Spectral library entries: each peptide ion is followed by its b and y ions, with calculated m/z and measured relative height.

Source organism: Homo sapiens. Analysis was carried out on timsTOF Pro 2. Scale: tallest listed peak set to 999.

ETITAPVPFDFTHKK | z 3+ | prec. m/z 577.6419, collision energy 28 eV
344.182	154	b3
412.267	496	y3
510.269	999	y8^2+
559.803	389	y9^2+
608.330	215	y10^2+
660.383	201	y5
694.372	148	y12^2+
750.914	295	y13^2+
775.410	194	y6
922.478	302	y7
1019.531	67	y8
1118.599	148	y9
1215.652	141	y10
1286.689	288	y11

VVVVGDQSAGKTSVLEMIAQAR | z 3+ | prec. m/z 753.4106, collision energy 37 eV
298.213	163	b3
374.215	422	y3
397.281	444	b4
445.252	207	y4
515.789	363	y9^2+
558.336	999	y5
614.830	215	b13^2+
664.364	333	b14^2+
673.877	318	y12^2+
689.376	466	y6
702.387	333	y13^2+
818.419	207	y7
845.451	170	y16^2+
855.457	81	b9
902.965	363	y17^2+
931.475	215	y18^2+
931.503	163	y8
981.010	200	y19^2+
1030.544	311	y20^2+
1030.571	178	y9
1117.603	311	y10
1218.651	178	y11
1228.653	178	b13
1327.722	244	b14
1346.746	81	y12

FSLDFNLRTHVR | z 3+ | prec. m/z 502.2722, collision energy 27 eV
334.701	629	y5^2+
448.265	505	y7^2+
512.294	123	y4
521.799	853	y8^2+
547.785	348	b9^2+
579.312	909	y9^2+
635.854	741	y10^2+
668.395	112	y5
679.370	999	y11^2+